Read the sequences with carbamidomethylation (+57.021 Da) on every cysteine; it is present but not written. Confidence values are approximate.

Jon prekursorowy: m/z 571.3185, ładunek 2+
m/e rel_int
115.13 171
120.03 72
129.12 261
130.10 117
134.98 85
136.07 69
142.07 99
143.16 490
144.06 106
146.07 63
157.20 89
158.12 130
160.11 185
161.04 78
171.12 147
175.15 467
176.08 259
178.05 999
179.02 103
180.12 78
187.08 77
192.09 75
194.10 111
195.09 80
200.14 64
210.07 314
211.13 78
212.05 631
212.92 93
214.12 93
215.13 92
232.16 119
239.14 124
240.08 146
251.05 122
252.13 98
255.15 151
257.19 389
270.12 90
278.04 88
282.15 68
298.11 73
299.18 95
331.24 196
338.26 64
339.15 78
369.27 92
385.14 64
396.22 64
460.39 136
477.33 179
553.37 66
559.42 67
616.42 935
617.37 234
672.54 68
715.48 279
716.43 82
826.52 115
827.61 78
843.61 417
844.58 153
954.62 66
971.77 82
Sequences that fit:
- GIQQVGVEVGR (confidence 0.99)
Chemical formula: C48H84N16O16 | Calculated monoisotopic mass: 1140.6251 Da | Backbone bonds with an ion: 9 of 10 | Measured neutral mass: 1140.622 Da | Peptide ends: one end was not made by the enzyme
Labelled peaks: 143.16 a2 | 157.20 y1-H2O | 158.12 y1-NH3 | 171.12 b2 | 175.15 y1 | 232.16 y2 | 282.15 b3-NH3 | 299.18 b3 | 331.24 y3 | 460.39 y4 | 559.42 y5 | 616.42 y6 | 617.37 y6 13C | 715.48 y7 | 716.43 y7 13C | 826.52 y8-NH3 | 827.61 y8-NH3 13C | 843.61 y8 | 844.58 y8 13C | 954.62 y9-NH3

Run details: Digestion protease: trypsin. Fragmentation used: HCD. The fragment scans are low resolution (about ±0.5 m/z).